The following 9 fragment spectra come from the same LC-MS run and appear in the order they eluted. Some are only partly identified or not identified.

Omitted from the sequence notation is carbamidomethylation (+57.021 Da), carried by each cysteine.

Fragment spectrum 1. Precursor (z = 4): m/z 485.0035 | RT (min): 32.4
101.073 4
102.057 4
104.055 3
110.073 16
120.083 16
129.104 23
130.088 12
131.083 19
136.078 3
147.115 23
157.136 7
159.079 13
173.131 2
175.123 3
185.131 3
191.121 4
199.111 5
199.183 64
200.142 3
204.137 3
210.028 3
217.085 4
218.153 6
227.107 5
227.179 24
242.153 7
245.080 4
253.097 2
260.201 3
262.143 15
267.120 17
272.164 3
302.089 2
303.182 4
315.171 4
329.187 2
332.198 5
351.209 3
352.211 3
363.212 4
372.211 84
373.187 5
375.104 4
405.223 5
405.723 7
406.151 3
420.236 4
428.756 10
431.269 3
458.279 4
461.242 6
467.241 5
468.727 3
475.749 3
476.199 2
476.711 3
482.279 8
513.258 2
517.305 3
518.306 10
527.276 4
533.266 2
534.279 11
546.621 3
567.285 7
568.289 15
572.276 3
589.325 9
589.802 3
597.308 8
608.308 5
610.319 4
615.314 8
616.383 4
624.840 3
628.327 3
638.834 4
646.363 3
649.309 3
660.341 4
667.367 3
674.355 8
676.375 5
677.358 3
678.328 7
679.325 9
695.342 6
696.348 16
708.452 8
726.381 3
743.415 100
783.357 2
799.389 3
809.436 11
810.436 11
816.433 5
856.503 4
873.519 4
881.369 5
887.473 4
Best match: LADHTQVFHAGVAQNEAK picked at isotope +1
Confidence: fairly confident
Interpreted peaks: {"imm. Q": 101.073, "imm. E": 102.057, "imm. H": 110.073, "imm. F": 120.083, "y1-H2O": 129.104, "y1-NH3": 130.088, "y1": 147.115, "a2": 157.136, "b2": 185.131, "y2-H2O": 200.142, "y2": 218.153, "a3": 272.164, "y3-H2O": 329.187, "y4": 461.242, "y5-NH3": 572.276, "y17^3": 608.308, "b12^2": 638.834, "b6-NH3": 649.309, "y6": 660.341, "b13^2": 674.355, "y8": 816.433, "y9": 887.473}

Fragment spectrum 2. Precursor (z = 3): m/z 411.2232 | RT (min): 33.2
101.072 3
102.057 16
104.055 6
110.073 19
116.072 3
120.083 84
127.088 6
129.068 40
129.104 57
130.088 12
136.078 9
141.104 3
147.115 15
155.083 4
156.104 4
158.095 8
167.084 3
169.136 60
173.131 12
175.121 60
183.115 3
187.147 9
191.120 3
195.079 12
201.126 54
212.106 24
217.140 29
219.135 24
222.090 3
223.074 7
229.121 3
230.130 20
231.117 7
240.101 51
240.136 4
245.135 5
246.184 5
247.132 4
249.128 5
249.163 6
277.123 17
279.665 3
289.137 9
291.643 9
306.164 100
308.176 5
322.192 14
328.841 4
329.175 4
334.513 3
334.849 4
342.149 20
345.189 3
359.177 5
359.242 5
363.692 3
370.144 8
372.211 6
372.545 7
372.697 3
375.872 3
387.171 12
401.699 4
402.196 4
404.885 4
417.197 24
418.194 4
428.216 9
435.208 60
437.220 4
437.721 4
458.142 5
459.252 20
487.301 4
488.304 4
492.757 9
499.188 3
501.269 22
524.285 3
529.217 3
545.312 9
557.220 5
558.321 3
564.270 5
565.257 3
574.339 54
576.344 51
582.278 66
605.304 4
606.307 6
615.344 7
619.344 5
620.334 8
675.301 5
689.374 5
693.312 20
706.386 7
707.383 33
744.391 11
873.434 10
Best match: DIKEEGVHFR picked at isotope +2
Confidence: confident
Interpreted peaks: {"imm. E": 102.057, "imm. H": 110.073, "imm. F": 120.083, "y1-NH3": 158.095, "y1": 175.121, "a2": 201.126, "b2": 229.121, "y3^2": 230.130, "y4^2": 279.665, "y5^2": 308.176, "y2": 322.192, "y8^3": 334.513, "y8^3 13C": 334.849, "y6-H2O^2": 363.692, "y9^3": 372.211, "y9^3 13C": 372.545, "y6^2": 372.697, "y7-H2O^2": 428.216, "y7^2": 437.220, "y7^2 13C": 437.721, "y3": 459.252, "y8-NH3^2": 492.757, "y8^2": 501.269, "y4": 558.321, "y5": 615.344, "y6": 744.391, "y7": 873.434}

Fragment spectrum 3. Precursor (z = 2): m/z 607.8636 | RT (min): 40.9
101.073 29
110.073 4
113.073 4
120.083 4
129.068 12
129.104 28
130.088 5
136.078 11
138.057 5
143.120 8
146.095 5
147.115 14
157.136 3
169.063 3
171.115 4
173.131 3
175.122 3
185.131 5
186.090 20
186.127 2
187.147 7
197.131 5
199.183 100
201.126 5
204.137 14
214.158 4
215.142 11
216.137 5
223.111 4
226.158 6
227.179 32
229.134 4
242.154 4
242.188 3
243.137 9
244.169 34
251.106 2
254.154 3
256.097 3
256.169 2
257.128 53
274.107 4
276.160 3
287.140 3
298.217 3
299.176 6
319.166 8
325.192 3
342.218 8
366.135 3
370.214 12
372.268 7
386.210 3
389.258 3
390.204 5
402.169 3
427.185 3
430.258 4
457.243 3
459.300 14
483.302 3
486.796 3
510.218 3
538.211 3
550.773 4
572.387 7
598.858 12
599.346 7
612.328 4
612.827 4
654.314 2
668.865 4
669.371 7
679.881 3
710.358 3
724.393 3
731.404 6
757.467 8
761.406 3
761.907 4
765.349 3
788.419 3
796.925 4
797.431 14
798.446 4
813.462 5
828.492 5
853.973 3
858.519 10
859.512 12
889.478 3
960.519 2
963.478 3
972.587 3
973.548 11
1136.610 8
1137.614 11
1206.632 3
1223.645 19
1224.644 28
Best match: ELLKEVIAN(deam)GK
Confidence: fairly confident
Interpreted peaks: {"y1-H2O": 129.104, "y1-NH3": 130.088, "y1": 147.115, "y2-H2O": 186.127, "y2": 204.137, "a2": 215.142, "b2": 243.137, "y3": 319.166, "y4": 390.204, "y8^2": 430.258, "y9^2": 486.796, "precursor-H2O^2": 598.858, "precursor-NH3^2": 599.346, "y7": 731.404, "y9": 972.587}

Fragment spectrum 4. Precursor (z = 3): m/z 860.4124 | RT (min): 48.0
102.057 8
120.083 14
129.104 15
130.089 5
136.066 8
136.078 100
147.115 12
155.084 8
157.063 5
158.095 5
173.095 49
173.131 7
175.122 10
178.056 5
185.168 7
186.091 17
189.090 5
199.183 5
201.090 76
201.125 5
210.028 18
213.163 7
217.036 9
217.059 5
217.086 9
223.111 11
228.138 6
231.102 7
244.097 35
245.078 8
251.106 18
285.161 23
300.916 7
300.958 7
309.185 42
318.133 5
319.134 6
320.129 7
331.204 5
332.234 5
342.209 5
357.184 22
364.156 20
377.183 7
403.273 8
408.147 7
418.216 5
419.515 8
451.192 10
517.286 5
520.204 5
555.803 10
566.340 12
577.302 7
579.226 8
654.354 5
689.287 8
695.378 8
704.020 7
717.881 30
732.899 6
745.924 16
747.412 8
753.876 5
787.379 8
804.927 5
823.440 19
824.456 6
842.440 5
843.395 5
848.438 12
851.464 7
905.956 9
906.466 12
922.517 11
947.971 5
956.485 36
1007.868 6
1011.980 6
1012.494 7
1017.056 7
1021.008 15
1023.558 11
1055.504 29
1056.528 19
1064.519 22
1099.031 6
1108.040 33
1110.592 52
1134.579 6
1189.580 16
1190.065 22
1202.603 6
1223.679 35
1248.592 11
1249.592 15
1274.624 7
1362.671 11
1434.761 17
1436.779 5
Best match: AEYSSETDSDGNVISTVQEYAGKK picked at isotope +1
Confidence: confident
Interpreted peaks: {"imm. E": 102.057, "y1-H2O": 129.104, "y1-NH3": 130.089, "imm. Y": 136.078, "y1": 147.115, "a2": 173.095, "int IS-CO": 173.131, "int VI-CO": 185.168, "int ST": 189.090, "b2": 201.090, "int IS": 201.125, "int VI": 213.163, "int SE": 217.086, "int YS-CO": 223.111, "int VQ": 228.138, "int ET": 231.102, "int YS": 251.106, "int SET": 318.133, "y3": 332.234, "int VQE": 357.184, "b3": 364.156, "y4": 403.273, "b4": 451.192, "b5-H2O": 520.204, "y10^2": 555.803, "y5": 566.340, "y6": 695.378, "y14^2": 747.412, "y15^2": 804.927, "y7": 823.440, "y16^2": 848.438, "y17^2": 905.956, "y17^2 13C": 906.466, "y8": 922.517, "y18-NH3^2": 947.971, "y18^2": 956.485, "y19-NH3^2": 1012.494, "y19^2": 1021.008, "y9": 1023.558, "y20-H2O^2": 1055.504, "y20^2": 1064.519, "y21-H2O^2": 1099.031, "y21^2": 1108.040, "y10": 1110.592, "y22^2": 1189.580, "y11": 1223.679, "y13": 1436.779}

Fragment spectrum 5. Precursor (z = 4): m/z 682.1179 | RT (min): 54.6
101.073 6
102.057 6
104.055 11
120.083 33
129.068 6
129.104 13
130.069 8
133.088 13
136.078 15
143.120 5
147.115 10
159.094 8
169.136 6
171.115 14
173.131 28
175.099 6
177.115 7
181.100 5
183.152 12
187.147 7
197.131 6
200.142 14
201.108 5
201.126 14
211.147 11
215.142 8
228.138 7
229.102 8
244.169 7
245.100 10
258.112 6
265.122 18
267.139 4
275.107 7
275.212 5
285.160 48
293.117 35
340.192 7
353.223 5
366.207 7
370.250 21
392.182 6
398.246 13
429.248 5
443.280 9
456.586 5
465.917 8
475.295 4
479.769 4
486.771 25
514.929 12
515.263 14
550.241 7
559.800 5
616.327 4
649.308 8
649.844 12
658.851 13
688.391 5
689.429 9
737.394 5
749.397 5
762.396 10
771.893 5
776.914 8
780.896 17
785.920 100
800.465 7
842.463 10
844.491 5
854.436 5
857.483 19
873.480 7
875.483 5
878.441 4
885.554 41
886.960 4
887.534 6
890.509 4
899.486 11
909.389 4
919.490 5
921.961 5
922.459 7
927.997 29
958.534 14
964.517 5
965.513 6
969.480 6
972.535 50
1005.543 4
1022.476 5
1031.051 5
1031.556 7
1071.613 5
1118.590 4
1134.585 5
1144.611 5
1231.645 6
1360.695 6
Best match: AGIIHTPHGSFPTPM(ox)FMPVGTLATVK picked at isotope +2
Confidence: fairly confident
Interpreted peaks: {"a2": 101.073, "imm. M": 104.055, "imm. F": 120.083, "b2": 129.068, "y1-H2O": 129.104, "y1": 147.115, "y4-NH3^2": 201.126, "y9^2": 443.280, "b11^2": 559.800, "b13-H2O^2": 649.844, "b13^2": 658.851, "y7": 689.429, "b15-H2O^2": 771.893, "b15^2": 780.896, "b16^2": 854.436, "y9": 885.554, "b11": 1118.590}

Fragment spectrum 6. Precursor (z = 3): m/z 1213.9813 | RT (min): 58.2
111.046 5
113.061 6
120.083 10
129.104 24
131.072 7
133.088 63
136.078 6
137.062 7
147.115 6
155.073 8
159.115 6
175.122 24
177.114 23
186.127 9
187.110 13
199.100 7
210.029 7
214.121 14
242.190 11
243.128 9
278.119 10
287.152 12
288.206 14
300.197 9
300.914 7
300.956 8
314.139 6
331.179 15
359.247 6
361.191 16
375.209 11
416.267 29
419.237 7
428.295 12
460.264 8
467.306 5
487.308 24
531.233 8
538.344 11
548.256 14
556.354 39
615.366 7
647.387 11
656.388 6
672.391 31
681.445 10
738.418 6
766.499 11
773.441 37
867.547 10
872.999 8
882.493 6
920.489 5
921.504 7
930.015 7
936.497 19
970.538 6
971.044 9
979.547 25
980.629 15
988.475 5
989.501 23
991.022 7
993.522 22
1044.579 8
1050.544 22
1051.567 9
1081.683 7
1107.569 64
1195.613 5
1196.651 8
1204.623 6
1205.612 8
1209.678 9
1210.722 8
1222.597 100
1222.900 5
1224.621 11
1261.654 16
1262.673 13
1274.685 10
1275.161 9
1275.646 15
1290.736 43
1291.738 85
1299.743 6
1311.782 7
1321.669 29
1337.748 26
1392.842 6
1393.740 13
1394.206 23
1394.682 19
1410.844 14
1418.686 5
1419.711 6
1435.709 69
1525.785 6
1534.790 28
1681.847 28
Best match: SVIKQPLTLTETVGNYNVFVNVDGGGYTGQAGAIR picked at isotope +1
Confidence: confident
Interpreted peaks: {"imm. F": 120.083, "imm. Y": 136.078, "a2": 159.115, "y1": 175.122, "int NV-CO": 186.127, "b2": 187.110, "int NV": 214.121, "int IK": 242.190, "int NY": 278.119, "y2": 288.206, "b3": 300.197, "y3": 359.247, "int NVF": 361.191, "y4": 416.267, "b4": 428.295, "int NVFV": 460.264, "int IKQP": 467.306, "y5": 487.308, "b5-H2O": 538.344, "b5": 556.354, "y6": 615.366, "b12-H2O^2": 647.387, "b12^2": 656.388, "y7": 672.391, "b7": 766.499, "y8": 773.441, "b8": 867.547, "b16^2": 872.999, "b17-NH3^2": 921.504, "b17^2": 930.015, "y9": 936.497, "b18-H2O^2": 970.538, "b18-NH3^2": 971.044, "b18^2": 979.547, "b9": 980.629, "y10": 993.522, "b19-NH3^2": 1044.579, "y11": 1050.544, "b10": 1081.683, "y12": 1107.569, "b11": 1210.722, "y13": 1222.597, "b12": 1311.782, "y14": 1321.669, "b13-H2O": 1392.842, "b13": 1410.844, "y15-NH3": 1418.686, "y15": 1435.709, "y16": 1534.790, "y17": 1681.847}

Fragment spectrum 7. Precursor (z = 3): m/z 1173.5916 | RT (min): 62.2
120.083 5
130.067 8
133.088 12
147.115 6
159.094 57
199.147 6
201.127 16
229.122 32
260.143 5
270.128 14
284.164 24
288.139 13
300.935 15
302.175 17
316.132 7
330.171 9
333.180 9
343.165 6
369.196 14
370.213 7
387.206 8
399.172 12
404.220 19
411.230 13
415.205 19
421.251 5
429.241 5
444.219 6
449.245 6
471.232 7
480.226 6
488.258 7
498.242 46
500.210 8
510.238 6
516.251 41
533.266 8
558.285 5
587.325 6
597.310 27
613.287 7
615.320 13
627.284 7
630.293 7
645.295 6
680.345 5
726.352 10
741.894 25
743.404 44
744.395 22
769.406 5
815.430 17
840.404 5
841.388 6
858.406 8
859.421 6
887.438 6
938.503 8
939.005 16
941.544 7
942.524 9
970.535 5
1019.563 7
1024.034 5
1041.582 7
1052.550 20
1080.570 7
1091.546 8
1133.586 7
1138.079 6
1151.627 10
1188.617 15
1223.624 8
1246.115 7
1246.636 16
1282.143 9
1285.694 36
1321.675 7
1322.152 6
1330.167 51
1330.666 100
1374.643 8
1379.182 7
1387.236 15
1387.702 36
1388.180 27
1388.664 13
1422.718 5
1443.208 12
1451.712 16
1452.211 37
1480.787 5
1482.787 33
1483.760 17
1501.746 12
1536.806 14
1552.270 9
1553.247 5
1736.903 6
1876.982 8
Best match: VEWTVENPADTDLYFSIGGHPAFNIPLEAGEK picked at isotope +2
Confidence: fairly confident
Interpreted peaks: {"imm. F": 120.083, "y2-NH3^2": 130.067, "y1": 147.115, "imm. W": 159.094, "a2": 201.127, "b2": 229.122, "int WT-CO": 260.143, "int WT-H2O": 270.128, "int WT": 288.139, "int EW": 316.132, "int TVE": 330.171, "y3": 333.180, "int VEN": 343.165, "a3": 387.206, "y4": 404.220, "int PLEA": 411.230, "b3": 415.205, "a4": 488.258, "b4-H2O": 498.242, "b4": 516.251, "y5": 533.266, "a5": 587.325, "b5-H2O": 597.310, "int PADTDL": 613.287, "b5": 615.320, "b6-H2O": 726.352, "y7": 743.404, "b7-H2O": 840.404, "b7-NH3": 841.388, "b7": 858.406, "y9": 970.535, "y19^2": 1024.034, "y20^2": 1080.570, "y21^2": 1138.079, "y11": 1188.617, "y23^2": 1246.115, "y12": 1285.694, "y25-NH3^2": 1321.675, "b24-H2O^2": 1322.152, "y25^2": 1330.167, "y25^2 13C": 1330.666, "b25-NH3^2": 1379.182, "y13": 1422.718, "y27-NH3^2": 1443.208, "y27^2": 1451.712, "y27^2 13C": 1452.211, "b27-H2O^2": 1483.760, "y15": 1536.806, "y17": 1736.903}

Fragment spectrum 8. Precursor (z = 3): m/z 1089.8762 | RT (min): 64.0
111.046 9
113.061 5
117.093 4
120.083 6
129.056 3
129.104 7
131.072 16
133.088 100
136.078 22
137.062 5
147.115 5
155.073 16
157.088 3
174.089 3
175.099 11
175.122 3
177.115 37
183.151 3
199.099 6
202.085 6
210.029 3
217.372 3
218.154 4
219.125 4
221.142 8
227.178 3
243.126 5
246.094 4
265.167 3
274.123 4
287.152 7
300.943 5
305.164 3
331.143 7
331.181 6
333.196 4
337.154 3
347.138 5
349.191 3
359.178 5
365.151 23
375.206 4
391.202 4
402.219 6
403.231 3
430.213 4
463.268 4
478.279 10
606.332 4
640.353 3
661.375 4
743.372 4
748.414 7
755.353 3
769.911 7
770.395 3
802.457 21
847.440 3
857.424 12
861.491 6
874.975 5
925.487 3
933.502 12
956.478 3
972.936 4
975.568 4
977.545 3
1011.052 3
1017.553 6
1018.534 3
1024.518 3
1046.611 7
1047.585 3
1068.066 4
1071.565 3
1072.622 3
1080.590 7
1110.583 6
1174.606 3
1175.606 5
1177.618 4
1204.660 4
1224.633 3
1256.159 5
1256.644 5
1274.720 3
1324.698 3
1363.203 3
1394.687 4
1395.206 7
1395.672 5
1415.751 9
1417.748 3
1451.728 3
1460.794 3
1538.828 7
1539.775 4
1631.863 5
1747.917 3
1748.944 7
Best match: NSYINYYEWALSM(ox)AKPGAMIVADNTLWK picked at isotope +2
Confidence: tentative
Competing matches: NSYIN(deam)YYEWALSM(ox)AKPGAMIVADNTLWK picked at isotope +1 (doubtful); NSYINYYEW(ox)ALSMAKPGAMIVADNTLWK picked at isotope +2 (doubtful)
Interpreted peaks for the first candidate: {"y1-H2O": 129.104, "imm. Y": 136.078, "y1": 147.115, "a2": 174.089, "b2": 202.085, "y4-H2O^2": 265.167, "y2": 333.196, "a3": 337.154, "b3-H2O": 347.138, "b3": 365.151, "y5": 661.375, "y7": 847.440, "y21^2": 1174.606, "y24^2": 1394.687, "y13": 1415.751}

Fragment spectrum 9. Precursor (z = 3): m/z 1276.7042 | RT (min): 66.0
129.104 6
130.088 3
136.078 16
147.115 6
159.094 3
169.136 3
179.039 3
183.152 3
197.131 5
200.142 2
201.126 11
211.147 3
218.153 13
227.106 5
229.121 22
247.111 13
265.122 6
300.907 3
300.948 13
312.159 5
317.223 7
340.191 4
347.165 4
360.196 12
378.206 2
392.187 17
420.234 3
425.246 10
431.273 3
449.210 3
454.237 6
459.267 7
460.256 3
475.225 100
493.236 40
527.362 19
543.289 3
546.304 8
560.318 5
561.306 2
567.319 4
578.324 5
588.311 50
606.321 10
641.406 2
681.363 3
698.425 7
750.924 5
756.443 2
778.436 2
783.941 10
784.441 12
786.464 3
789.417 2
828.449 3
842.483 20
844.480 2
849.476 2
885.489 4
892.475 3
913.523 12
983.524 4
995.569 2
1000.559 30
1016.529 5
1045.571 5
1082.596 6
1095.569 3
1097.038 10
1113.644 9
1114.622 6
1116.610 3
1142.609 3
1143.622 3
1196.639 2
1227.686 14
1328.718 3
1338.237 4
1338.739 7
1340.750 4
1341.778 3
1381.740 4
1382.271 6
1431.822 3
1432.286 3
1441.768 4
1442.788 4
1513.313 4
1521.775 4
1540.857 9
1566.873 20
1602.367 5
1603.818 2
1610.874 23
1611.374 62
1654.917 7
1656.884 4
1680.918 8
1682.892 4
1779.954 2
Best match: DLYTIPVYVSPIEKEWLVNPELNLSAGSGNPIVAK picked at isotope +2
Confidence: tentative
Competing matches: DLYTIPVYVSPIEKEWLVN(deam)PELNLSAGSGNPIVAK picked at isotope +1 (tentative)
Interpreted peaks for the first candidate: {"y1-H2O": 129.104, "y1-NH3": 130.088, "imm. Y": 136.078, "y1": 147.115, "imm. W": 159.094, "int PV-CO": 169.136, "int IP-CO": 183.152, "int PV": 197.131, "y2-H2O": 200.142, "a2": 201.126, "int IP": 211.147, "y2": 218.153, "int PE": 227.106, "b2": 229.121, "int YT-H2O": 247.111, "int YT": 265.122, "y3": 317.223, "int PIE": 340.191, "int PVY": 360.196, "int LYT": 378.206, "b3": 392.187, "int NPEL": 454.237, "int PVYV": 459.267, "b4-H2O": 475.225, "b4": 493.236, "y5": 527.362, "int PVYVS": 546.304, "int PELNL": 567.319, "a5": 578.324, "b5-H2O": 588.311, "b5": 606.321, "y6": 641.406, "y7": 698.425, "y16^2": 783.941, "b7-H2O": 784.441, "y9": 842.483, "y10": 913.523, "y11-NH3": 983.524, "y11": 1000.559, "y12": 1113.644, "y13": 1227.686, "y25^2": 1338.237, "y25^2 13C": 1338.739, "y16": 1566.873, "y30-NH3^2": 1602.367, "y30^2": 1610.874, "y30^2 13C": 1611.374, "y17": 1680.918}

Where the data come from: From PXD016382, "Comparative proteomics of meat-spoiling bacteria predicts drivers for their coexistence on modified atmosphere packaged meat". Proteolysis: trypsin. Fragmentation was carried out by HCD, with Q Exactive HF-X as the instrument.